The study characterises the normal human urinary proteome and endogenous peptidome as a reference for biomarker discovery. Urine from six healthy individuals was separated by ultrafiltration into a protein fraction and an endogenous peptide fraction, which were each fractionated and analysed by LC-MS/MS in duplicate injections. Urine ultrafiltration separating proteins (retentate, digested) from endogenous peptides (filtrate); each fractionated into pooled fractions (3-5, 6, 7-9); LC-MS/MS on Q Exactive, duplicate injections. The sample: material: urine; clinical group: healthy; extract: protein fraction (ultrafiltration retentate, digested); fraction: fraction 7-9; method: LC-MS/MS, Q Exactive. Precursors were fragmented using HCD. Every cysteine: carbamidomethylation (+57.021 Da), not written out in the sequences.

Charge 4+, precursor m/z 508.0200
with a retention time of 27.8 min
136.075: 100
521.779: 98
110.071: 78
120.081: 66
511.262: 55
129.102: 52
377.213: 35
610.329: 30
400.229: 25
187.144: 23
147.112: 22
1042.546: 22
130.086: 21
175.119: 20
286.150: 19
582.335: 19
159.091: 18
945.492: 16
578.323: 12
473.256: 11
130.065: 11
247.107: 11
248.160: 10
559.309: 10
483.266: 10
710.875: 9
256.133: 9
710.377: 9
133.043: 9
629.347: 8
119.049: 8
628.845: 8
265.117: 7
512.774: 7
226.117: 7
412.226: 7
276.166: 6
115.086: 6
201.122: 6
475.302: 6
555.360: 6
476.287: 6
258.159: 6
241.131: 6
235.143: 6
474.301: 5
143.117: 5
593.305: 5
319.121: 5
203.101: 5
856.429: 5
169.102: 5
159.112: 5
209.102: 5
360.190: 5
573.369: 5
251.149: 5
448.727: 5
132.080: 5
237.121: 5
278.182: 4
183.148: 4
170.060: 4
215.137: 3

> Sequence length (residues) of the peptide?
17 amino acid residues.

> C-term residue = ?
Lysine, written K.

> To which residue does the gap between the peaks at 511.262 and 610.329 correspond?
It works out to 99.067, which fits valine (V) (residue mass 99.068).

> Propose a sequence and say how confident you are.
REPQVYTLPPSRDELTK
Probability correct: 0.90

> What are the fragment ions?
mz,ion
147.11,y1
248.16,y2
945.49,y8
473.26,y8^2+
1042.55,y9
521.78,y9^2+
578.32,y10^2+
628.85,y11^2+
710.38,y12^2+
286.15,b2
511.26,b4
256.13,b4^2+
610.33,b5
129.10,y1-H2O
130.09,y1-NH3
512.77,y9-H2O^2+
593.31,b5-NH3
856.43,b7-H2O
258.16,a2
483.27,a4
582.34,a5
187.14,int(TL-CO)
215.14,int(TL)
226.12,int(PQ)
237.12,int(YT-CO)
247.11,int(YT-H2O)
265.12,int(YT)
136.08,Y immonium
629.35,y11^2+ isotope
710.88,y12^2+ isotope

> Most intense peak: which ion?
The signal at m/z 136.075 is annotated Y immonium: the immonium ion of tyrosine.

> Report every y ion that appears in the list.
y1, y2, y8, y9, y10, y11 and y12.

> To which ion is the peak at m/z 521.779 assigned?
m/z 521.779 is labelled y9^2+, which refers to the last 9 residues (PPSRDELTK), charge 2+.

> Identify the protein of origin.
Immunoglobulin gamma-1 heavy chain (P0DOX5), residues 346 to 362; it is shared, with other genes numbering 1.